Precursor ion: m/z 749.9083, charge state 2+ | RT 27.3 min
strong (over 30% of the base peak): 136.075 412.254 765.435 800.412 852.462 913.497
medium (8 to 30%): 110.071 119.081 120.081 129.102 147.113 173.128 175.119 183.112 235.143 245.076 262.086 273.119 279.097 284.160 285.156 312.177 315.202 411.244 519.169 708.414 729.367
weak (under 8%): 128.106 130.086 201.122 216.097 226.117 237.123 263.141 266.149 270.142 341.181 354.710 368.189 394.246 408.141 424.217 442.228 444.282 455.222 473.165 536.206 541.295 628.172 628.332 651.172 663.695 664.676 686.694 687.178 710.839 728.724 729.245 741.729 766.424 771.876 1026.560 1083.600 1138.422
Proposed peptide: VTTNGIIATSEPPAK, almost certain
Mods: none | Molecular formula: C65H111N17O23 | Mass error: -1.2 ppm | Matched intensity: 42% | Bond coverage: 9 of 14 | Neutral mass: 1497.802 Da | Order taken from the database: V1-T2, T3-N4, G5-I6, A8-T9, P13-A14
Interpreted peaks:
- y(1)+ +K, 147.113
- y(3)+ +PA, 315.202
- y(4)+ +P, 412.254
- y(5)+ +E, 541.295
- y(6)+ +S, 628.332
- y(8)+ +AT, 800.412
- y(9)+ +I, 913.497
- y(11)+ +GI, 1083.600
- b(2)+ +VT, 201.122
- y(1)-H2O+, 129.102
- y(1)-NH3+, 130.086
- y(4)-H2O+, 394.246
- b(2)-H2O+, 183.112
- b(3)-H2O+, 284.160
- b(5)-H2O+, 455.222
- a(2)+, 173.128
- internal PPA, 266.149
- internal TNG, 273.119
- internal NGI, 285.156

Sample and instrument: In terms of species, the sample is from Homo sapiens. Experimental condition: material: urine; method: MStern blot, Q Exactive, 75 min gradient, DDA. Peptide fragmentation: HCD.